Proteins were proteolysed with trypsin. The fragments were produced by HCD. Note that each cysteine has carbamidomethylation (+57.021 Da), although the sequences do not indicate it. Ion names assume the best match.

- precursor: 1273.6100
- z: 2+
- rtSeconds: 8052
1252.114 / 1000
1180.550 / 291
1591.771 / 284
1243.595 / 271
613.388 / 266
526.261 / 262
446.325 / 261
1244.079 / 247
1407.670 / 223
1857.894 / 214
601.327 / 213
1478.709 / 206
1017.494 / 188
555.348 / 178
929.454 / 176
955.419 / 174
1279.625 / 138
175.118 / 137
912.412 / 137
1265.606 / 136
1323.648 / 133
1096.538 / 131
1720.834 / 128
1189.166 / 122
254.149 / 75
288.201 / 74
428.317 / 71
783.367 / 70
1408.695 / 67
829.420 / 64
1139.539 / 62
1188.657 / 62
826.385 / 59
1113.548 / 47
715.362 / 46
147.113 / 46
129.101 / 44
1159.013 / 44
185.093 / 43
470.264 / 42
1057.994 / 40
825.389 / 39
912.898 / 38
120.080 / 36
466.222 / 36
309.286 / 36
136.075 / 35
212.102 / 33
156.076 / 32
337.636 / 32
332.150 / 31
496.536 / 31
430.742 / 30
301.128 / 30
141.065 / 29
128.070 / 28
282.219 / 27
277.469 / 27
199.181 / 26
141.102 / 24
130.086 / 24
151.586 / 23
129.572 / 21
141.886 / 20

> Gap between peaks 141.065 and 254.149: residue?
The interval measures 113.084 and matches leucine or isoleucine (L/I), residue mass 113.084.

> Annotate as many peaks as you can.
y10 1180.55; b5 526.26; y12 1407.67; y16 1857.89; y5 601.33; y13 1478.71; y9 1017.49; y16^2 929.45; b8 955.42; y11 1279.63; y1 175.12; y15 1720.83; b2 254.15; y2 288.20; y7 829.42; b10 1139.54; b7 826.39; y6 715.36; imm. Y 136.08; b1 141.07

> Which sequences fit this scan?
[Carbamyl]-PLSNAYHELAQVYSTNNPSELR
Assignment confidence: 99%

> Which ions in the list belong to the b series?
b1, b2, b5, b7, b8 and b10.

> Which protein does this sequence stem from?
COP9 signalosome complex subunit 3 (COPS3, Q9UNS2), residues 255 to 276.

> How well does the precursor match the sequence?
The error is -5.6 ppm, given a calculated m/z of 1273.6171.